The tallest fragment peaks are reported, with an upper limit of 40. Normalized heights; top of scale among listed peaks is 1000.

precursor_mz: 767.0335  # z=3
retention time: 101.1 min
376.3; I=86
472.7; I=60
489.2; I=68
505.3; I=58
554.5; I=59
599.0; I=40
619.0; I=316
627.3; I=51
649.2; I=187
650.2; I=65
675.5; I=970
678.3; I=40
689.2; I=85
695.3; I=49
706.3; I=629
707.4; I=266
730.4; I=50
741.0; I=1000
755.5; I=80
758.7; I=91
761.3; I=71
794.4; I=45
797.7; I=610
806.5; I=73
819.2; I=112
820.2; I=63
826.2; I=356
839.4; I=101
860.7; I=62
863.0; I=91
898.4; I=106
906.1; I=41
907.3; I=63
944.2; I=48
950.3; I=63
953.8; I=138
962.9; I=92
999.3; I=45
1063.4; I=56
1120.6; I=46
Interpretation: [TMT6plex]-TC[Carbamidomethyl]PQEVYELMLGC[Carbamidomethyl]WQR
Confidence: 0.90
Also possible: -
Monoisotopic mass: 2298.0798 Da | Precursor error: -0.5 ppm | Backbone bonds with an ion: 7 of 15 | Protein match: BDNF/NT-3 growth factors receptor (Ntrk2, P15209) | Residues: 776-791 | Organism: Mus musculus | Measured neutral mass: 2298.079 Da | Order not shown by the fragments: T1-V6, Y7-E8, W14-R16
Fragment assignments:
376.3; I=86 "none"
472.7; I=60 "none"
489.2; I=68 "y_3"
505.3; I=58 "none"
554.5; I=59 "none"
599.0; I=40 "none"
619.0; I=316 "b_8++"
627.3; I=51 "none"
649.2; I=187 "y_4"
650.2; I=65 "y_4 M+1"
675.5; I=970 "b_9++"
678.3; I=40 "y_10++"
689.2; I=85 "y_5-NH3"
695.3; I=49 "none"
706.3; I=629 "y_5"
707.4; I=266 "y_5 M+1"
730.4; I=50 "none"
741.0; I=1000 "b_10++"
755.5; I=80 "none"
758.7; I=91 "none"
761.3; I=71 "none"
794.4; I=45 "none"
797.7; I=610 "b_11++"
806.5; I=73 "none"
819.2; I=112 "y_6"
820.2; I=63 "y_6 M+1"
826.2; I=356 "b_12++"
839.4; I=101 "none"
860.7; I=62 "none"
863.0; I=91 "none"
898.4; I=106 "none"
906.1; I=41 "b_13++"
907.3; I=63 "none"
944.2; I=48 "b_6"
950.3; I=63 "y_7"
953.8; I=138 "none"
962.9; I=92 "none"
999.3; I=45 "none"
1063.4; I=56 "y_8"
1120.6; I=46 "none"

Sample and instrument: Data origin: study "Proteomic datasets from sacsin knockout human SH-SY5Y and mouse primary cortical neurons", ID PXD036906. Taxonomy: Mus musculus. Proteolysis: trypsin. Fragmentation was done with CID. MS2 resolution: low (0.5 m/z tolerance).